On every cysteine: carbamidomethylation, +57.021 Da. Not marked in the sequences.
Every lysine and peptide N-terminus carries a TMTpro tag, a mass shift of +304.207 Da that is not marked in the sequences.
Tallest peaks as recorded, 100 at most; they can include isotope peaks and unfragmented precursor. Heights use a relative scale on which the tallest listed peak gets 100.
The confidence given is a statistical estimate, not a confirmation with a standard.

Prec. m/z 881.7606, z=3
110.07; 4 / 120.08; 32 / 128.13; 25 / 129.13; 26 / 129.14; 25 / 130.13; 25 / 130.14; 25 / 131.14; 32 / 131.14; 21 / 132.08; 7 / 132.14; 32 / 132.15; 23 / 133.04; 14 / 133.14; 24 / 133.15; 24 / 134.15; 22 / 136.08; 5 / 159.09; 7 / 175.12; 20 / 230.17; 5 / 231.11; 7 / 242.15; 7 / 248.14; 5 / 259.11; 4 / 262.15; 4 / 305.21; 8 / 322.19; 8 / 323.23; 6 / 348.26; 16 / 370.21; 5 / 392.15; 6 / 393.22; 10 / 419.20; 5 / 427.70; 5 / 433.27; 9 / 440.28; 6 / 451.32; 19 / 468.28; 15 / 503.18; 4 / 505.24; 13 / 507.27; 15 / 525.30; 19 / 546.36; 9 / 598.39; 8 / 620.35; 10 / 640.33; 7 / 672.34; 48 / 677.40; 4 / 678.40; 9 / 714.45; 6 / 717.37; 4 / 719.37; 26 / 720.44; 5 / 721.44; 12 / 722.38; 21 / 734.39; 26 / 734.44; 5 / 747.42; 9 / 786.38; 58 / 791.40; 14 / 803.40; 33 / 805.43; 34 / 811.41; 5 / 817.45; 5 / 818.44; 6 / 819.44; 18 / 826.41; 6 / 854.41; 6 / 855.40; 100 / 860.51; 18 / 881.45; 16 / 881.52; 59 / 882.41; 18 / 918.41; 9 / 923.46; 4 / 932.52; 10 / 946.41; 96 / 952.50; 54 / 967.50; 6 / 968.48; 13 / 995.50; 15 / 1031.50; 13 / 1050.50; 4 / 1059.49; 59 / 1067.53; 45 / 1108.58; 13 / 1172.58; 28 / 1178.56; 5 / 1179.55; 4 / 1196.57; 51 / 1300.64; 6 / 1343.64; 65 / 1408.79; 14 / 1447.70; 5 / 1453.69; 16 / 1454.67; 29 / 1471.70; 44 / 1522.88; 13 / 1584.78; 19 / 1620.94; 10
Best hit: YGM(+15.99)NCLIQFEDFANLNAFR
How sure: 99%
Calculated monoisotopic mass: 2642.2582 Da
Error: +0.7 ppm
Share of listed intensity explained: 69%
Backbone bonds with an ion: 18 of 18
Protein: NADP-dependent malic enzyme (Me1, P13697)
Order taken from the database: none
Marked peaks: 175.12: y1, 322.19: y2, 393.22: y3, 507.27: y4, 620.35: y5, 734.39: y6, 805.43: y7, 952.50: y8, 1067.53: y9, 1196.57: y10, 1343.64: y11, 1471.70: y12, 1584.78: y13, 468.28: b1, 525.30: b2, 672.34: b3, 786.38: b4, 946.41: b5, 1059.49: b6, 1172.58: b7, 1300.64: b8, 1447.70: b9, 717.37: y6-NH3, 1050.50: y9-NH3, 1178.56: y10-H2O, 1179.55: y10-NH3, 1453.69: y12-H2O, 1454.67: y12-NH3, 722.38: b4-CH4SO, 882.41: b5-CH4SO, 995.50: b6-CH4SO, 1108.58: b7-CH4SO, 440.28: a1, 918.41: a5, 1031.50: a6, 242.15: int(IQ), 392.15: int(FED), 120.08: imm F, 133.04: imm C(cam), 136.08: imm Y, 305.21: cleaved tag, 128.13: reporter, 129.13: reporter, 129.14: reporter, 130.13: reporter, 130.14: reporter, 131.14: reporter, 131.14: reporter, 132.14: reporter, 132.15: reporter, 133.14: reporter, 133.15: reporter, 134.15: reporter

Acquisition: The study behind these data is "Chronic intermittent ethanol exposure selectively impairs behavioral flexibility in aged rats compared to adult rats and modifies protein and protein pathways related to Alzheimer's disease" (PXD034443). The sample derives from Rattus norvegicus. Experimental condition: material: hippocampus; time: aged (70 weeks old at start); tmt mix: ethanol gavage and water gavage rats; fraction: 8. Protein cleavage by trypsin. The peptides were measured on Q Exactive HF.